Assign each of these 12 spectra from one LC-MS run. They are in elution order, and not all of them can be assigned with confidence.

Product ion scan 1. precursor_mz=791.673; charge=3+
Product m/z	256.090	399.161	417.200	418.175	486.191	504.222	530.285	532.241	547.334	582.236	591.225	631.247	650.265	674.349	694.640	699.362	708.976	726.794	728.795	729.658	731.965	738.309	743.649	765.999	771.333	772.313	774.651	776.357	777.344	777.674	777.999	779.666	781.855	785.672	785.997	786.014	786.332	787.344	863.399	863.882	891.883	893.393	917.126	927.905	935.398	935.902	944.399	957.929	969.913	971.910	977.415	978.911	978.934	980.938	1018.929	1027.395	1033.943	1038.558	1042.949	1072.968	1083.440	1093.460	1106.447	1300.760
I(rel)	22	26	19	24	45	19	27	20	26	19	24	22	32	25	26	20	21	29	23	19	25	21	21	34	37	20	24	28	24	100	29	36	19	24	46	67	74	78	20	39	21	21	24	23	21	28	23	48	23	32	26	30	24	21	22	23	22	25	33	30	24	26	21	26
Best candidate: SGSGQSSGYSQ[Deamidated]HGSGSSHSSGYRK, 0.65
Assigned peaks: {"786.332": "p-NH3+++ iso1", "785.997": "p-NH3+++", "486.191": "b6-H2O", "1042.949": "y20++", "726.794": "b16++", "935.902": "y18++ iso1", "399.161": "b5-H2O", "978.934": "y19++", "591.225": "b7", "785.672": "p-H2O+++", "969.913": "y19-H2O++", "1027.395": "b11", "1033.943": "y20-H2O++", "1106.447": "y22-NH3++", "891.883": "y17++", "935.398": "y18++", "863.399": "y16++", "781.855": "y15++"}

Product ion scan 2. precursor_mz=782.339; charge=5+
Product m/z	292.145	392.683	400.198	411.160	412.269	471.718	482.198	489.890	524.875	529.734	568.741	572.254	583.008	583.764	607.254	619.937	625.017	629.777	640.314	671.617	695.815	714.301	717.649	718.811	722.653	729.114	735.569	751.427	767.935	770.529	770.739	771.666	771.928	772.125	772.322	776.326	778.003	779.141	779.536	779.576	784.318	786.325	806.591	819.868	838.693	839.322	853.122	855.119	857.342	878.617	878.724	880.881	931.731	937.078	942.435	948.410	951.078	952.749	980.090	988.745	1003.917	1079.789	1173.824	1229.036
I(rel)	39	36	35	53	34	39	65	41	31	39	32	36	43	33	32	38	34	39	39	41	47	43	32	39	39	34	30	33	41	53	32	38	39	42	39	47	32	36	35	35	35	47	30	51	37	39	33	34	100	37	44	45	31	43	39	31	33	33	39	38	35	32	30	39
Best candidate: SEQHGSSSGLSSSYGQHGSGSHQSSGHGRQ[Deamidated]GSGSGHSPSR, 0.35; SEQHGSSSGLSSSYGQHGSGSHQSSGHGRQGSGSGHSPSR with an M+1 precursor, 0.30; SEQHGSSSGLSSSYGQ[Deamidated]HGSGSHQSSGHGRQGSGSGHSPSR, 0.05; SEQHGSSSGLSSSYGQHGSGSHQ[Deamidated]SSGHGRQGSGSGHSPSR, 0.05
Assigned peaks under the best match: {"857.342": "b9", "482.198": "b4", "819.868": "y17++", "695.815": "y14-NH3++", "786.325": "b24+++", "292.145": "y5++", "839.322": "b9-H2O", "1229.036": "y25++", "980.090": "y30+++", "640.314": "y6", "838.693": "y26+++", "392.683": "y8++", "951.078": "b29+++", "607.254": "b13-H2O++"}

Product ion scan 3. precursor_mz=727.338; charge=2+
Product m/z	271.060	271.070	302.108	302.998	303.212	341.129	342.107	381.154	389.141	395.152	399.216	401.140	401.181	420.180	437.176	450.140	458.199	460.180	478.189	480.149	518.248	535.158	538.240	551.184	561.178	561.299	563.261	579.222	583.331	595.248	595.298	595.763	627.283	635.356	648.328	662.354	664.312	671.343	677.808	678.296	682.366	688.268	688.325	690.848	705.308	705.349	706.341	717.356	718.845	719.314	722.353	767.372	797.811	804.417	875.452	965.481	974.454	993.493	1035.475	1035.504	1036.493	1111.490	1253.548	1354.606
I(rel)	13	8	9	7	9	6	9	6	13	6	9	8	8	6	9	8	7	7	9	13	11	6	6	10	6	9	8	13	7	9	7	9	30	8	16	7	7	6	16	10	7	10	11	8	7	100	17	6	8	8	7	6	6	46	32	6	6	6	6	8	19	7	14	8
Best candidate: VTW[Dioxidation]C[Carbamidomethyl]AVGSEEKR, 0.90
Calculated monoisotopic mass: 1452.6667 Da
Bond coverage: 9 of 11
Assigned peaks: {"705.349": "y6", "804.417": "y7", "875.452": "y8", "627.283": "y10++", "648.328": "y5", "677.808": "y11++", "1253.548": "y10", "480.149": "internal TW[Dioxidation]C[Carbamidomethyl]", "579.222": "b4", "688.325": "y6-NH3", "518.248": "y9++", "303.212": "y2", "561.299": "y4", "1354.606": "y11", "450.140": "internal W[Dioxidation]C[Carbamidomethyl]A", "401.181": "b3-H2O", "1035.475": "y9"}

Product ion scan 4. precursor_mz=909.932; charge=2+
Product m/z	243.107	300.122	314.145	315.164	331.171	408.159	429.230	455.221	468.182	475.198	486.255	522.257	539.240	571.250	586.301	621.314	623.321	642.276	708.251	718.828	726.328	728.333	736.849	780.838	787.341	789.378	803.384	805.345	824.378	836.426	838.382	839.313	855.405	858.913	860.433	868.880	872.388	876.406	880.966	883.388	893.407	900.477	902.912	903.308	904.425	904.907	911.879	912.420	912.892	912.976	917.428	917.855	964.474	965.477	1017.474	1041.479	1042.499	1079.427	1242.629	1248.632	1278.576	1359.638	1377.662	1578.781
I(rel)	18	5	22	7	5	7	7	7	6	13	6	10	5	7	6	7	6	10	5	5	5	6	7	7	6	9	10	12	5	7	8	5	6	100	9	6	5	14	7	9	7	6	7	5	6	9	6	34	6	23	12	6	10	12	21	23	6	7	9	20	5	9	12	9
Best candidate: NQAQEGNIQNTVM[Oxidation]LDK, 0.85
Calculated monoisotopic mass: 1817.8578 Da
Bond coverage: 7 of 15
Assigned peaks: {"314.145": "b3", "1248.632": "y11", "243.107": "b2", "1377.662": "y12", "965.477": "y8 iso1", "522.257": "y4", "964.474": "y8", "1359.638": "y12-H2O", "838.382": "b8-NH3", "836.426": "y7", "571.250": "b5", "900.477": "y8-CH4SO", "855.405": "b8"}

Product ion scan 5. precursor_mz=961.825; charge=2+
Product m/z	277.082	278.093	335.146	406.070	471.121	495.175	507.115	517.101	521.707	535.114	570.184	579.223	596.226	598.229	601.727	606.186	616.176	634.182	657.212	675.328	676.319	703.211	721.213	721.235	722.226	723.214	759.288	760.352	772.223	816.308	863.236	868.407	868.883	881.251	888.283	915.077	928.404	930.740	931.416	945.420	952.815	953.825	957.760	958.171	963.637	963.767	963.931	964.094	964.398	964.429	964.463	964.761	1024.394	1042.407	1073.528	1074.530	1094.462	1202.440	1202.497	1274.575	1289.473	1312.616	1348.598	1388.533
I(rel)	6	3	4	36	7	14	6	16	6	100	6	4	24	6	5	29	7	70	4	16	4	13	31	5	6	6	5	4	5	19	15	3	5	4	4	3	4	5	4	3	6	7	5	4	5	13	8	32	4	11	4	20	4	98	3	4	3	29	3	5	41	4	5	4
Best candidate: C[Pyro-carbamidomethyl]DM[Oxidation]EVSC[Carbamidomethyl]PEGYTC[Carbamidomethyl]C[Carbamidomethyl]R, 0.75
Assigned peaks: {"535.114": "b4", "1042.407": "y8", "634.182": "b5", "1289.473": "y10", "406.070": "b3", "721.213": "b6", "1202.440": "y9", "606.186": "a5", "596.226": "y4", "816.308": "y6", "517.101": "b4-H2O", "863.236": "b7-H2O", "495.175": "y3", "703.211": "b6-H2O", "616.176": "b5-H2O", "570.184": "b5-CH4SO", "521.707": "y8++", "952.815": "p-H2O++", "277.082": "internal M[Oxidation]E", "759.288": "y5", "601.727": "y9++", "1024.394": "y8-H2O", "335.146": "y2", "657.212": "b6-CH4SO", "881.251": "b7", "1388.533": "y11"}

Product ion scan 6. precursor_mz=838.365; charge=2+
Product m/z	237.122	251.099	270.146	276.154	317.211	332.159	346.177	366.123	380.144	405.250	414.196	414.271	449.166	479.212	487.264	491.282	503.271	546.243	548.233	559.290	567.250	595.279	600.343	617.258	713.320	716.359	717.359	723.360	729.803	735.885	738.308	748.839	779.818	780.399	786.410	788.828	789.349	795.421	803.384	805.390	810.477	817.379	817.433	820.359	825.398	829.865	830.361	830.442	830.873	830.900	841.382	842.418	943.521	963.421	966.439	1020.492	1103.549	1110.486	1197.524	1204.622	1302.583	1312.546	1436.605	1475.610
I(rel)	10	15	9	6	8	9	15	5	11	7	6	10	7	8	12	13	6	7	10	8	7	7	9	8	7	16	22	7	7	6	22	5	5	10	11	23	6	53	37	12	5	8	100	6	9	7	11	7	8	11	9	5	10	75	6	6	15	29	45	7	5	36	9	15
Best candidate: VTYDSFC[Carbamidomethyl]SN[Ammonia-loss]GASSIGK, 0.70
Assigned peaks: {"963.421": "y10", "1197.524": "y12", "803.384": "y9", "1312.546": "y13", "1110.486": "y11", "788.828": "y15++", "738.308": "y14++", "716.359": "y8", "346.177": "b3-H2O", "1475.610": "y14", "491.282": "y5", "380.144": "internal TYD", "548.233": "b5-H2O", "479.212": "b4", "729.803": "y14-NH3++", "713.320": "b6", "779.818": "y15-H2O++"}

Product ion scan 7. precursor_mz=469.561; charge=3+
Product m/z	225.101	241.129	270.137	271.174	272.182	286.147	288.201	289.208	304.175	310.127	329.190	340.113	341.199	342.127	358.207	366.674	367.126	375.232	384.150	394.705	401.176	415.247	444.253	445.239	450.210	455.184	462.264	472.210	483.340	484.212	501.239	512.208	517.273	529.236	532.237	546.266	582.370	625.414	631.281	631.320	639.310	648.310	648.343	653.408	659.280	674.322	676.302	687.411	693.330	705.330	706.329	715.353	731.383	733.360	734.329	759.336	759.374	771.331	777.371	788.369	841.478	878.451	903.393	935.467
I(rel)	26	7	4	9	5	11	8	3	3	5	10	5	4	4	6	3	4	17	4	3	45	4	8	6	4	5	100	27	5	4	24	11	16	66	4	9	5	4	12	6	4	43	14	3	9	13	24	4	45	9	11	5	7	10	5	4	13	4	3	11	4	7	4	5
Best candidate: REDAGFT[Dehydrated]WSSLR, 0.90
Calculated monoisotopic mass: 1405.6739 Da
Bond coverage: 9 of 11
Assigned peaks: {"462.264": "y4", "529.236": "b5", "401.176": "b3", "648.310": "a6", "472.210": "b4", "501.239": "a5", "676.302": "b6", "375.232": "y3", "648.343": "y5", "286.147": "b2", "512.208": "b5-NH3", "659.280": "b6-NH3", "271.174": "y2-NH3", "444.253": "y4-H2O", "288.201": "y2", "731.383": "y6", "878.451": "y7", "445.239": "y4-NH3", "631.320": "y5-NH3", "358.207": "y3-NH3", "935.467": "y8", "455.184": "b4-NH3", "759.336": "b7", "384.150": "b3-NH3"}

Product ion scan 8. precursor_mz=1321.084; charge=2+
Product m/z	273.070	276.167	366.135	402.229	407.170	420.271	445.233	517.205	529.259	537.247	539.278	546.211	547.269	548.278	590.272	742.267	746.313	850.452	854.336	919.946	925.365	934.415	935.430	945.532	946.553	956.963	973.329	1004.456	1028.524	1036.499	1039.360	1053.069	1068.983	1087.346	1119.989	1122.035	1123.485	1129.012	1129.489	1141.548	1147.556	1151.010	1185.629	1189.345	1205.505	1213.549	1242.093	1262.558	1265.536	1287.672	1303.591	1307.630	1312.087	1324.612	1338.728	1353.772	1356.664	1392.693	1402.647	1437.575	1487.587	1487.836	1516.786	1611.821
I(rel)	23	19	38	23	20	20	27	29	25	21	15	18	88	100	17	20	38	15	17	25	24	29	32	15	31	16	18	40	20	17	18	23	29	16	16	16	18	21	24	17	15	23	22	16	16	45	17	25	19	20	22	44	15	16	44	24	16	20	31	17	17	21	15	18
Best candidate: DTPAC[Carbamidomethyl]PEPGPTDSFMTSSTIPESSK with an M+2 precursor, 0.60
Assigned peaks: {"547.269": "y5", "529.259": "y5-H2O", "1262.558": "y24++", "925.365": "b9", "1036.499": "y10"}

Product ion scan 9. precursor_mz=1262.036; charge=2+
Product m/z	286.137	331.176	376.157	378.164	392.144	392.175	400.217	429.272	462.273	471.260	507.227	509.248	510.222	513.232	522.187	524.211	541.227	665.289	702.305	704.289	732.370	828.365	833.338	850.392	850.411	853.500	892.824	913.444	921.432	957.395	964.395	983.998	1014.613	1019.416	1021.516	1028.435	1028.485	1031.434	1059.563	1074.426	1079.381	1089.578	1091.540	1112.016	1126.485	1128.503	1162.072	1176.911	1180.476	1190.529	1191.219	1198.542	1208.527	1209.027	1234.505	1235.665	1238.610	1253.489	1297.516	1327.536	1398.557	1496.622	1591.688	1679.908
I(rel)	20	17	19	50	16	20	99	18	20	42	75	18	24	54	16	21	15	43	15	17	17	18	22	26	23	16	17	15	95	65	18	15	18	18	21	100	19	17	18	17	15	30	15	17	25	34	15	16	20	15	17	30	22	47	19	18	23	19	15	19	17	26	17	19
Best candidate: VYDYYETDEFAVAEYSAP[Oxidation]C[Carbamidomethyl]SK, 0.40
Assigned peaks: {"1028.435": "y9", "507.227": "y4", "957.395": "y8", "513.232": "a4", "378.164": "b3", "665.289": "y6", "1198.542": "y11", "833.338": "b6", "828.365": "y7", "704.289": "b5", "392.144": "internal DEF", "541.227": "b4"}

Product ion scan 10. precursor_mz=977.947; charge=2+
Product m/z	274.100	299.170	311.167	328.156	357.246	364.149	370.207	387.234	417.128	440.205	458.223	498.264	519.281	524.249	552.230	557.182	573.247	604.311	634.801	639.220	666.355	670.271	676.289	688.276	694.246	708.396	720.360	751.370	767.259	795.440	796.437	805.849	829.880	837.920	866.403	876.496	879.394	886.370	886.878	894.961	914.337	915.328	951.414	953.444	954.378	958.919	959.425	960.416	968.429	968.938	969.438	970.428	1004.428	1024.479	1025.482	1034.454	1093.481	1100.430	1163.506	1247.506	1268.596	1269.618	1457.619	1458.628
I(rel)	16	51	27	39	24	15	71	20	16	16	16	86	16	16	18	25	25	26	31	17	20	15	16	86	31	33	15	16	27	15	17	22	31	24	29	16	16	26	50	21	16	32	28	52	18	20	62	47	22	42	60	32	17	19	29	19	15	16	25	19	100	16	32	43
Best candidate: GIQAQPISVGYC[Carbamidomethyl]EQEFE, 0.65
Assigned peaks: {"498.264": "b5", "370.207": "b4", "969.438": "p-NH3++", "299.170": "b3", "1458.628": "y12 iso1", "968.938": "p-H2O++", "708.396": "b7", "1457.619": "y12", "1247.506": "y10", "552.230": "y4", "876.496": "b9-H2O", "795.440": "b8"}

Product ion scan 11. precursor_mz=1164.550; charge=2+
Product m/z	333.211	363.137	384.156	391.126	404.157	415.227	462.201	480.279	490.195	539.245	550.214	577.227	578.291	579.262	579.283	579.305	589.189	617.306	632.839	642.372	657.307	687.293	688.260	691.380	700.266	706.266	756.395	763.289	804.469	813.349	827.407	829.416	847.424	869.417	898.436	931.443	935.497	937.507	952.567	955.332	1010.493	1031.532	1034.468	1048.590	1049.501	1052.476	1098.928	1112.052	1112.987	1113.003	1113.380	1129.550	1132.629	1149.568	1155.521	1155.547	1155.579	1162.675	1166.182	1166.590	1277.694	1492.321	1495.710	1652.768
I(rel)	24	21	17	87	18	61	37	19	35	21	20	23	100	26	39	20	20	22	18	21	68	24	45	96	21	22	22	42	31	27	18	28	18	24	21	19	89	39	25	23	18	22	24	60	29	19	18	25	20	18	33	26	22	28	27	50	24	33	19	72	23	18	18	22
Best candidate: TC[Carbamidomethyl]EVSEGC[Carbamidomethyl]QDLIMLLYNGPK with an M+1 precursor, 0.98
Calculated monoisotopic mass: 2326.0643 Da
Bond coverage: 10 of 19
Assigned peaks: {"578.291": "y5", "691.380": "y6", "935.497": "y8", "391.126": "b3", "415.227": "y4", "1048.590": "y9", "688.260": "b6-H2O", "763.289": "b7", "462.201": "a4", "490.195": "b4", "1155.521": "p-NH3++", "577.227": "b5", "706.266": "b6", "363.137": "a3"}

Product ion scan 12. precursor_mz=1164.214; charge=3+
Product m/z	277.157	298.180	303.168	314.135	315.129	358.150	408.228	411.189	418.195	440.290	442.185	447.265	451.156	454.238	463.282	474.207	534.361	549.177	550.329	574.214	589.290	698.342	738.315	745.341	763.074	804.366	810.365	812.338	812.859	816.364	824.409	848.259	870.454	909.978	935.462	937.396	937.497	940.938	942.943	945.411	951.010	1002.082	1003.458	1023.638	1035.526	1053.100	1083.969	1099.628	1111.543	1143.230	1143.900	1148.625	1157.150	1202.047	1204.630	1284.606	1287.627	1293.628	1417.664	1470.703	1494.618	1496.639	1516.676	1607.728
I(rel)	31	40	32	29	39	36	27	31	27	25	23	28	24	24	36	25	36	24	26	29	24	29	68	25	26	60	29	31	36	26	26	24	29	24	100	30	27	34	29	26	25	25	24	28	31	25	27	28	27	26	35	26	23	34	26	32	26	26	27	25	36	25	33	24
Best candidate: no confident match

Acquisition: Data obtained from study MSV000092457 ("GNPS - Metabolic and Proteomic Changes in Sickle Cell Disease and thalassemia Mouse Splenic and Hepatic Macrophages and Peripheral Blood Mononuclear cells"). This one is from Mus musculus. Sample conditions: material: spleen macrophages; health: beta-thalassemia; genotype: Hbbth3/+ (heterozygous beta1/beta2 globin deletion). Proteins were cut into peptides with trypsin. Spectra were acquired on timsTOF Pro 2.